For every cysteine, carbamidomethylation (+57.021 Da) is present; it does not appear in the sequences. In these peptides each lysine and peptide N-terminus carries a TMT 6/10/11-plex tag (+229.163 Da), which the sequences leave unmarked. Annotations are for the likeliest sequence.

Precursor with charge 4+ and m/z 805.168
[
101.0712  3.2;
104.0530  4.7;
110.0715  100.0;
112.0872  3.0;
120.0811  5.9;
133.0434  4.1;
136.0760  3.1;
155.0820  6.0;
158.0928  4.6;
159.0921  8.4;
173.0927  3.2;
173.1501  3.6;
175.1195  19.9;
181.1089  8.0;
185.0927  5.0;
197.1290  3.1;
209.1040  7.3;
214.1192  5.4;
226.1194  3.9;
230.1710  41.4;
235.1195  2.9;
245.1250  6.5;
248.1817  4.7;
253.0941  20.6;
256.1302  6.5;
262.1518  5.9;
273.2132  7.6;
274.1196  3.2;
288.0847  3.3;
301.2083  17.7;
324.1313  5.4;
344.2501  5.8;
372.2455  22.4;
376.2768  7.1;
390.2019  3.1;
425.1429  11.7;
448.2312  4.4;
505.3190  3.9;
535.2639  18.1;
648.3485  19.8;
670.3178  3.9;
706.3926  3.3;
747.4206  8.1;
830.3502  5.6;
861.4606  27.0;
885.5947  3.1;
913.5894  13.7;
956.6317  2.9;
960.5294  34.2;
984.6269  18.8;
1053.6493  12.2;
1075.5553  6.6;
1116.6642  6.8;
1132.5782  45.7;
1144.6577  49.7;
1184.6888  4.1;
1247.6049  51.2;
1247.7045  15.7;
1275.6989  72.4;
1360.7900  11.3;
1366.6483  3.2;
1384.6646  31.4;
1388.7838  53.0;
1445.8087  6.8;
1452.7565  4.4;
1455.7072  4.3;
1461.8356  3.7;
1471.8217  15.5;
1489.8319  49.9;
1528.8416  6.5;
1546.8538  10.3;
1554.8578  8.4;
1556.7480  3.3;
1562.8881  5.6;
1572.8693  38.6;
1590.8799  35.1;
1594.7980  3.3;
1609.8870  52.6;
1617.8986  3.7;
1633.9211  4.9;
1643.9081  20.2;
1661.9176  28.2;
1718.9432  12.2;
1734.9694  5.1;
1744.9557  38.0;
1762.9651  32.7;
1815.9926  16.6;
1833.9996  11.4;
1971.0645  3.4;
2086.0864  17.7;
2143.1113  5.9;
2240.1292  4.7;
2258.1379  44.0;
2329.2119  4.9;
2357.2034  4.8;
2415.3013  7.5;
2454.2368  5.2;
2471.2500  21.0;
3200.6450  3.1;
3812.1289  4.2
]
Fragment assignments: 104.05 imm M, 110.07 imm H, 112.09 imm R-NH3, 133.04 imm C(cam), 155.08 internal TA-H2O, 158.09 y1-NH3, 159.09 imm W, 173.09 internal TA, 175.12 y1, 181.11 internal AH-CO, 185.09 internal PS, 209.10 internal AH, 214.12 internal VN, 230.17 intact tag, 245.13 y2-NH3, 253.09 internal HD, 256.13 internal APS, 262.15 y2, 273.21 a1, 274.12 internal SW, 288.08 internal DGD, 301.21 b1, 324.13 internal AHD, 344.25 a2, 372.25 b2, 425.14 internal HDGD, 448.23 y3, 535.26 y4, 648.35 y5, 747.42 y6, 861.46 y7, 885.59 a5, 913.59 b5, 956.63 a6, 960.53 y8, 984.63 b6, 1075.56 y9, 1116.66 a7, 1132.58 y10, 1144.66 b7, 1247.60 y11, 1247.70 a8, 1275.70 b8, 1360.79 a9, 1366.65 y12-H2O, 1384.66 y12, 1388.78 b9, 1455.71 y13, 1461.84 a10, 1471.82 b10-H2O, 1489.83 b10, 1556.75 y14, 1562.89 a11, 1572.87 b11-H2O, 1590.88 b11, 1633.92 a12, 1643.91 b12-H2O, 1661.92 b12, 1734.97 a13, 1744.96 b13-H2O, 1762.97 b13, 1815.99 b14-H2O, 1834.00 b14, 1971.06 b15, 2086.09 b16, 2143.11 b17, 2240.13 b18-H2O, 2258.14 b18, 2329.21 a19, 2357.20 b19, 2454.24 b20-NH3, 2471.25 b20
Best match: AAPSKACMLTTATAHDGDVNVISWSR (0.99)
Modifications: only the fixed ones; Explained intensity: 86%; Bonds covered: 23 of 25; From protein: Glutamate-rich WD repeat-containing protein 1 (GRWD1, Q9BQ67); Taxon: Homo sapiens; Precursor neutral mass: 3216.643 Da

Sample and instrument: The sample was obtained from Homo sapiens. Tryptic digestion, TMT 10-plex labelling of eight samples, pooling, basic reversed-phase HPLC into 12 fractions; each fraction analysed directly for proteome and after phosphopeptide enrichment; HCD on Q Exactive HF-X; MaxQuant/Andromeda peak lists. Conditions of this sample: strain: iPSC line with NKX2-1 GFP and SFTPC tdTomato reporters; material: iPSC-derived alveolar epithelial type 2 cells; genotype: doxycycline-inducible KRAS G12D in AAVS1; extract: whole proteome; tmt mix: doxycycline vs vehicle. The digest was prepared with trypsin. Instrument used: Q Exactive HF-X. Fragments with a clear isotope pattern were recalculated as singly charged ions.